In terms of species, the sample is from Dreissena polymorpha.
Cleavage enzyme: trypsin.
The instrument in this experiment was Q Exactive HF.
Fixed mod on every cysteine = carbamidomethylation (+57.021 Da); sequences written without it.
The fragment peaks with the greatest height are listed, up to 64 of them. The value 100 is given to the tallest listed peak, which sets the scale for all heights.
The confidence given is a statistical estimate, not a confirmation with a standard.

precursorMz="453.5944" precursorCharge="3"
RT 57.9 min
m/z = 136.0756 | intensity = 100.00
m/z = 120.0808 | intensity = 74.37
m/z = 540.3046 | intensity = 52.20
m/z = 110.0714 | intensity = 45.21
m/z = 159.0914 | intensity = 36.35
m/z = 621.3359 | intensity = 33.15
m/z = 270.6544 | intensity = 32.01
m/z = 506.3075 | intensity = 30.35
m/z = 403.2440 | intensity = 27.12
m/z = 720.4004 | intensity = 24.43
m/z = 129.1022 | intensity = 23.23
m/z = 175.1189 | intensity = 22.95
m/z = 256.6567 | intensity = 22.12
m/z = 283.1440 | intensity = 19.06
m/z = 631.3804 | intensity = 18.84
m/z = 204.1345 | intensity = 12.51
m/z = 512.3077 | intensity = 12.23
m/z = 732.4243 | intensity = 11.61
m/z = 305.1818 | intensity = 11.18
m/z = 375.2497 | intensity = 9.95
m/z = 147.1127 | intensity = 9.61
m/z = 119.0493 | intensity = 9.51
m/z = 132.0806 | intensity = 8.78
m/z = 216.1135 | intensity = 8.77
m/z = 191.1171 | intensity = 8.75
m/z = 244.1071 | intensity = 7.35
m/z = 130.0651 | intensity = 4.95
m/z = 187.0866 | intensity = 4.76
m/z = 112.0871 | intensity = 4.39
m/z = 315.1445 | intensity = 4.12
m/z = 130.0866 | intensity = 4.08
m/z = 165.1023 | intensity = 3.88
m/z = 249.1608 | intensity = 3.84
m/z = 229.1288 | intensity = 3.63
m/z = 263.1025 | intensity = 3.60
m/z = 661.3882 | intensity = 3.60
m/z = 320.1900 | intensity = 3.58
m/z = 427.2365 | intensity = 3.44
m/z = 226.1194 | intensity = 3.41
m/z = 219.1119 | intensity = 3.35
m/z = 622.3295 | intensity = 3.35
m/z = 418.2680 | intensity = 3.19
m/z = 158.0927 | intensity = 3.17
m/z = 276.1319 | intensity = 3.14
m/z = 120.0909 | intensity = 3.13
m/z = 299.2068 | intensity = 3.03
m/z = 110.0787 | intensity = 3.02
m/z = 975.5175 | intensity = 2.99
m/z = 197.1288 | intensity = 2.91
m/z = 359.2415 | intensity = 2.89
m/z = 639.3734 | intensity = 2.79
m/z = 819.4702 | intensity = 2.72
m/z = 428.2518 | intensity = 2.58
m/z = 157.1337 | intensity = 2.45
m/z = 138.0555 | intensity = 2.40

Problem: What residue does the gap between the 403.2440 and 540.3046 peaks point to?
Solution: gap=137.0606; residue=histidine (H); residue mass=137.0589

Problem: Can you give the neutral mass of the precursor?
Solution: Computed: 1357.761 Da. Method: (m/z − 1.00728) × 3.

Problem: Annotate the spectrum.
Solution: 175.1189 y(1), 359.2415 y(3), 506.3075 y(4), 621.3359 y(5), 720.4004 y(6), 819.4702 y(7), 403.2440 b(3), 540.3046 b(4), 270.6544 b(4)²⁺, 639.3734 b(5), 320.1900 b(5)²⁺, 427.2365 b(7)²⁺, 158.0927 y(1)-NH3, 229.1288 y(2)-NH3, 120.0808 b(2)-NH3²⁺, 375.2497 a(3), 512.3077 a(4), 263.1025 DF internal, 110.0714 imm. H, 112.0871 imm. R-NH3

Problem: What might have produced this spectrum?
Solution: {"RVFHVVDFLAR": "very high"}

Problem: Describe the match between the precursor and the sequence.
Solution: Calculated m/z: 453.5946; error: -0.4 ppm.

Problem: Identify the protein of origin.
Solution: EF-hand domain-containing protein (DPMN_034142, A0A9D4M6Z6), residues 193 to 203; it is shared, with other genes numbering 4.

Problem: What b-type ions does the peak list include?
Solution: b3, b4, b5 and b7.

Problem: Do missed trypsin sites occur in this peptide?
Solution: Yes, 1; the enzyme did not cut after R1.